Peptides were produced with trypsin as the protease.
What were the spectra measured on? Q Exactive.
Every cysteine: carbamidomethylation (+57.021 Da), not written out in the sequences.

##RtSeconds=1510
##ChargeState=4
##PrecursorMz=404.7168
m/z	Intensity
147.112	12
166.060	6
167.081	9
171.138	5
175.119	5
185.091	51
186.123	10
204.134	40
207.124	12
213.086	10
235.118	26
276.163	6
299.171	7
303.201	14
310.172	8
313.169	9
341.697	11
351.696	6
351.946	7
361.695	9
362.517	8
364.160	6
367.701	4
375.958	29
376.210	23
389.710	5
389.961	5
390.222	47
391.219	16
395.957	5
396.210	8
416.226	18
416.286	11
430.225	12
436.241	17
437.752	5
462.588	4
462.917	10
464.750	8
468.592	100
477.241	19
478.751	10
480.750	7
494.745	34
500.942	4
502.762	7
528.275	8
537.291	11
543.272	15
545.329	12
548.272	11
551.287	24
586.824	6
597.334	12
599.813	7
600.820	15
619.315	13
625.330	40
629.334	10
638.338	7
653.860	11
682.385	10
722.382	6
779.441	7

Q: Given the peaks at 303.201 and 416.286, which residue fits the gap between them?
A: Observed difference: 113.085. Matching residue: leucine or isoleucine (L/I). Residue mass: 113.084.

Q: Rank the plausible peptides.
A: DPPHRPHPHELVGK
Confidence: very high

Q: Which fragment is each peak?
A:
147.11 y1
204.13 y2
303.20 y3
416.29 y4
545.33 y5
682.39 y6
341.70 y6^2
779.44 y7
390.22 y7^2
653.86 y11^2
436.24 y11^3
468.59 y12^3
351.70 y12^4
500.94 y13^3
375.96 y13^4
213.09 b2
186.12 y2-H2O
185.09 a2
364.16 int PHE
391.22 int PHR
477.24 int PHEL
528.28 int HRPH
625.33 int PHRPH
722.38 int PPHRPH
351.95 y12^4 M+1
376.21 y13^4 M+1